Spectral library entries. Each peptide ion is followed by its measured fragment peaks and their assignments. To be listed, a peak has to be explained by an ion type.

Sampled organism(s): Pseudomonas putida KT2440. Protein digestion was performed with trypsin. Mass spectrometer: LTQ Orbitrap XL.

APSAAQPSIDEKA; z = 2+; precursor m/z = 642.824
m=141.102 i=66 a_2
m=169.097 i=37 b_2
m=218.150 i=41 y_2
m=238.118 i=7 b_3-H2O
m=256.127 i=25 b_3
m=299.171 i=7 a_4
m=327.166 i=37 b_4
m=347.193 i=29 y_3
m=398.203 i=8 b_5
m=455.225 i=15 int(PSAAQ)
m=462.219 i=31 y_4
m=526.261 i=31 b_6
m=607.312 i=18 y_12^2
m=759.390 i=100 y_7
m=958.491 i=7 y_9
How sure: very high, 99%